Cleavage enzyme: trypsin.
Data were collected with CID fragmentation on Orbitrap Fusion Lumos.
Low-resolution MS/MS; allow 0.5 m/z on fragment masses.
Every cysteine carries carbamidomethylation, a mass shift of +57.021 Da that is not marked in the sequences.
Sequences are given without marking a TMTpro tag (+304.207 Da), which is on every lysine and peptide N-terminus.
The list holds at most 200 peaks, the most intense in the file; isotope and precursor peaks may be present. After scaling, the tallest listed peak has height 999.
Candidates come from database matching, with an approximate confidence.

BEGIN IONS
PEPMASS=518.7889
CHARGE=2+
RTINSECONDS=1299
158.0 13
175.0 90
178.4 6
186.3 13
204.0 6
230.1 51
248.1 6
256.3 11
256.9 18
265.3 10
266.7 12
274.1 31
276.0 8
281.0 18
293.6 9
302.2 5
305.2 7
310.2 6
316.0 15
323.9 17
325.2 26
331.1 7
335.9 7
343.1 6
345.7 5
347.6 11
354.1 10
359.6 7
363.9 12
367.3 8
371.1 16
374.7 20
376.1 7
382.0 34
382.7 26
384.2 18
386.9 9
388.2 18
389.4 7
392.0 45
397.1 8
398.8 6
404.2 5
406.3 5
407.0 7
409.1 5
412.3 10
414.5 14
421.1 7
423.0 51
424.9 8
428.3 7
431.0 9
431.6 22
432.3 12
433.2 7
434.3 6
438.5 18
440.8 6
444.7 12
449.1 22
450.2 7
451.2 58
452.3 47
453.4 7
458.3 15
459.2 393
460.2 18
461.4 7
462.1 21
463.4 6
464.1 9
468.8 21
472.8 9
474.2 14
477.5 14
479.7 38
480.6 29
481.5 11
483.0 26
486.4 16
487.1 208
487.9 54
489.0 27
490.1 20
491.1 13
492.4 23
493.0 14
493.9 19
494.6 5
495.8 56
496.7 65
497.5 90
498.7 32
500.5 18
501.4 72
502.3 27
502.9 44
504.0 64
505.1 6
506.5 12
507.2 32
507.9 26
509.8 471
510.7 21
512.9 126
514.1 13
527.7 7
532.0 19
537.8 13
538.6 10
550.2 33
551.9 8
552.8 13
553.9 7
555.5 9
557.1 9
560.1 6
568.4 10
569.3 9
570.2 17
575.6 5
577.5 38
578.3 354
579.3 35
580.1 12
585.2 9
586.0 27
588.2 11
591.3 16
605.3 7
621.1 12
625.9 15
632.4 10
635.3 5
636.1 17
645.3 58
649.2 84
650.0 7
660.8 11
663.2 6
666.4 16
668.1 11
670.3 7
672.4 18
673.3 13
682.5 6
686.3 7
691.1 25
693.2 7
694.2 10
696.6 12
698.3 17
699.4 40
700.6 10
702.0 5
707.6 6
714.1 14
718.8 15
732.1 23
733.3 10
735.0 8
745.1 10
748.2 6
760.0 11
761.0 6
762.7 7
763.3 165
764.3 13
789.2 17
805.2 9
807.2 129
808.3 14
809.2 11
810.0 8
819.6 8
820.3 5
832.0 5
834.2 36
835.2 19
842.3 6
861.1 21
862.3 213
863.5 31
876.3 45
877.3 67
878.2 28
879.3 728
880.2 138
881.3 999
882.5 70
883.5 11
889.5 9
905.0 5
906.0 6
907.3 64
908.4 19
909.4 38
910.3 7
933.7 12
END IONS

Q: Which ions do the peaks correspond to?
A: 509.8 -> parent-H2O++, 459.2 -> y4, 578.3 -> b3, 862.3 -> b6, 763.3 -> b5, 175.0 -> y1, 649.2 -> b4, 645.3 -> y6, 392.0 -> b1, 579.3 -> b3 iso1, 550.2 -> a3, 274.1 -> y2, 863.5 -> b6 iso1, 449.1 -> b2, 460.2 -> y4 iso1, 764.3 -> b5 iso1, 450.2 -> b2 iso1

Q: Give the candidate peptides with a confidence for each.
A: SGEANVR
Reliability: fairly confident

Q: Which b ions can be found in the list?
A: b1, b2, b3, b4, b5 and b6.